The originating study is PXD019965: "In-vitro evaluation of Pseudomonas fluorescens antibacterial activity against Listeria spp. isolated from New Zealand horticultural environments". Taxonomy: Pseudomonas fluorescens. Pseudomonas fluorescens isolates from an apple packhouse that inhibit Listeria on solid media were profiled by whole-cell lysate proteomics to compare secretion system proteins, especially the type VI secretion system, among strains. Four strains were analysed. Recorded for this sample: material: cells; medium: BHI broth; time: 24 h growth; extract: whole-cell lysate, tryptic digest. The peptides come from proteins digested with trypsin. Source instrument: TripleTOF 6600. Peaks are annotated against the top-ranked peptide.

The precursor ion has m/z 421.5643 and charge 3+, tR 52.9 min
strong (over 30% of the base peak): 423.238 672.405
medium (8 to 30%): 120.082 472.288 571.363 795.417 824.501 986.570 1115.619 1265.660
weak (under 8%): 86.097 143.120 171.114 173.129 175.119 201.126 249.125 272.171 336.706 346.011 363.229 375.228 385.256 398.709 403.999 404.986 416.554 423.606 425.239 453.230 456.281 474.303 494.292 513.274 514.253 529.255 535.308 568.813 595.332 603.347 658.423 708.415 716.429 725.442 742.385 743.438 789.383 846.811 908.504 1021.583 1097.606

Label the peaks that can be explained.
imm. L/I: 86.097
imm. F: 120.082
y1: 175.119
a2: 249.125
y3: 375.228
y4: 474.303
ENRL internal: 513.274
b4-H2O: 529.255
y5: 603.347
y6: 716.429
b6: 789.383
y8: 986.570
y9-H2O: 1097.606
y9: 1115.619

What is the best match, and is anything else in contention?
  FENRLEVTVR - firm, 99%

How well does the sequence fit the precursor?
The calculated m/z equals 421.5666; accordingly, the error equals -5.4 ppm.